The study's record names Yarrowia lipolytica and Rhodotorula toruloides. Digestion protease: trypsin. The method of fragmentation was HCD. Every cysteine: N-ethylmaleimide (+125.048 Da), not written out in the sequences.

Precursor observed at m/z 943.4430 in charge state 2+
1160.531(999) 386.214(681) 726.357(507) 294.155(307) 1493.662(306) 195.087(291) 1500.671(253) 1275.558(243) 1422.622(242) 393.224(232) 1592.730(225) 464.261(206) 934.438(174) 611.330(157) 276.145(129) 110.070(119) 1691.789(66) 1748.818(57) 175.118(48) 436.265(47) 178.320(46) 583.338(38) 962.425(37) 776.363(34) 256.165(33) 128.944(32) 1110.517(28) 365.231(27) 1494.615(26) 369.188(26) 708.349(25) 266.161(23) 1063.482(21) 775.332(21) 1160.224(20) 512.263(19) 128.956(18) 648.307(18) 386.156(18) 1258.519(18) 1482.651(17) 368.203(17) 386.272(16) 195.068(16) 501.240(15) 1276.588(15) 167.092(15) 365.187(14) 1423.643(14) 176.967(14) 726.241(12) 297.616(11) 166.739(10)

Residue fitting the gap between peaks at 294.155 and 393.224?
They sit 99.069 apart, and that matches valine (V) (residue mass 99.068).

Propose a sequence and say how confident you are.
HGVVAFDPTGEQFDPNR, firm, 99%

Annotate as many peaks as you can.
y1 (175.118); y3 (386.214); y4 (501.240); y5 (648.307); y6 (776.363); y8 (962.425); y9 (1063.482); y10 (1160.531); y11 (1275.558); y12 (1422.622); y13 (1493.662); y14 (1592.730); y15 (1691.789); y16 (1748.818); b2 (195.087); b3 (294.155); b4 (393.224); b5 (464.261); b6 (611.330); b7 (726.357); b11 (1110.517); b14 (1500.671); y3-H2O (368.203); y3-NH3 (369.188); y11-NH3 (1258.519); b3-H2O (276.145); b7-H2O (708.349); b14-H2O (1482.651); a2 (167.092); a3 (266.161); a4 (365.231); a5 (436.265); a6 (583.338); precursor-H2O^2 (934.438); int GVV (256.165); immonium H (110.070)

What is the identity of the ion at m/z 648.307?
Assignment for m/z 648.307: y5, i.e. the last 5 residues (FDPNR), charge 1+.

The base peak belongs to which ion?
m/z 1160.531 corresponds to y10, i.e. the last 10 residues (PTGEQFDPNR), charge 1+.